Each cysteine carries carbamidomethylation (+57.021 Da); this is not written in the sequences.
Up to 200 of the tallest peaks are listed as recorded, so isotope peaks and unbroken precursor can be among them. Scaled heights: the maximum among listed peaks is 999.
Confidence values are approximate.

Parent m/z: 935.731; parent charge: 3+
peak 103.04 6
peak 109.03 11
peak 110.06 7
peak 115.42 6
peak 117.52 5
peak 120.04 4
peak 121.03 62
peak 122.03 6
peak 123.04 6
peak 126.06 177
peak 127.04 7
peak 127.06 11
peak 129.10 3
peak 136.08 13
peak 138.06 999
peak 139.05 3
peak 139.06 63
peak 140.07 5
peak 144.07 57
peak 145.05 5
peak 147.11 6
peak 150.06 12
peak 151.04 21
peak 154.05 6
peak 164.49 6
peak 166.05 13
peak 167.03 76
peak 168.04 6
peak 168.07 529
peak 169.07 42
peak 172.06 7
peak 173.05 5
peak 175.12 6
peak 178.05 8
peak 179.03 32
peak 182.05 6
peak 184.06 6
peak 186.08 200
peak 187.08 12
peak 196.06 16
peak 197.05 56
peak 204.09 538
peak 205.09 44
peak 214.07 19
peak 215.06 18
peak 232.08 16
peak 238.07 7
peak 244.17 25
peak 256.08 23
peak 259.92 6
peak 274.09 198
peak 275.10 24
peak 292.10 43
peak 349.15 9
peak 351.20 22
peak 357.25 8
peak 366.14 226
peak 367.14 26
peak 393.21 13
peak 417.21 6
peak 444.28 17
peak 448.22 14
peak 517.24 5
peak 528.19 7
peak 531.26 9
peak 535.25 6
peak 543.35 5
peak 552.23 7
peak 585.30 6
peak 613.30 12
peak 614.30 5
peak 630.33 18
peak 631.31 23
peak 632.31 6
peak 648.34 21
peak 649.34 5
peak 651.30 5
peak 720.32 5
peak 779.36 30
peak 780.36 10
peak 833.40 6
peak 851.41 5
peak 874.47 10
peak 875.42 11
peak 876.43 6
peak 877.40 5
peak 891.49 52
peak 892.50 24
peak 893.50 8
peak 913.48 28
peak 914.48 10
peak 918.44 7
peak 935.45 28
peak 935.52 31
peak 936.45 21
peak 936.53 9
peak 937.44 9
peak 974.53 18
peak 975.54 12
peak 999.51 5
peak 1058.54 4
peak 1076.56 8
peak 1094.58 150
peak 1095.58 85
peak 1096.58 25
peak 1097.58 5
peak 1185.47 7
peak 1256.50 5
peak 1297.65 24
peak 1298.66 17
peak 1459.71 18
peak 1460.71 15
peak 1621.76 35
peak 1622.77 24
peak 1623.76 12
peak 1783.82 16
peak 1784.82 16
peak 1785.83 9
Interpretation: YAN[+1913.6770]VSLPK
How sure: probable, 90%
Formula: C114H185N15O65
Calculated monoisotopic mass: 2804.1632 Da
Bond coverage: 2 of 7
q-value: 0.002
Source protein: Serpin family A member 1 (SERPINA1, A0A5F5PRE7)
Protein's organism: Equus caballus
Measured neutral mass: 2804.171 Da
Ions assigned: 129.10: y1-18; 136.08: imm(Y); 138.06: ox HexNAc fragment; 139.06: ox HexNAc fragment+i; 144.07: ox HexNAc fragment; 168.07: ox HexNAc-2H2O; 169.07: ox HexNAc-2H2O+i; 186.08: ox HexNAc-H2O; 187.08: ox HexNAc-H2O+i; 204.09: ox HexNAc; 205.09: ox HexNAc+i; 244.17: y2; 274.09: ox NeuAc-H2O; 275.10: ox NeuAc-H2O+i; 292.10: ox NeuAc; 366.14: ox HexHexNAc; 367.14: ox HexHexNAc+i; 444.28: y4; 448.22: b4; 630.33: b6-18; 631.31: b6-17; 632.31: b6-17+i; 648.34: b6; 649.34: b6+i; 891.49: Y0; 892.50: Y0+i; 893.50: Y0+2i; 1094.58: Y1; 1095.58: Y1+i; 1096.58: Y1+2i; 1097.58: Y1+3i; 1297.65: Y2; 1298.66: Y2+i; 1459.71: Y3; 1460.71: Y3+i; 1621.76: Y4; 1622.77: Y4+i; 1623.76: Y4+2i; 1783.82: Y5; 1784.82: Y5+i; 1785.83: Y5+2i

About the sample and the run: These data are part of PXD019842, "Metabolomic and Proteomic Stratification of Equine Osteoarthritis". This one is from Equus caballus. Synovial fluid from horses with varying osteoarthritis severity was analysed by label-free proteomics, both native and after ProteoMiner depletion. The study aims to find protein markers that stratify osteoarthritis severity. Synovial fluid treated with hyaluronidase and filtered; native or ProteoMiner-depleted; trypsin (plus Lys-C for depleted) digestion; nanoLC Q Exactive, 60, 90 or 120 min gradients. Recorded for this sample: material: synovial fluid; extract: native (no depletion). The digest was prepared with trypsin. Mass spectrometer used: Q Exactive.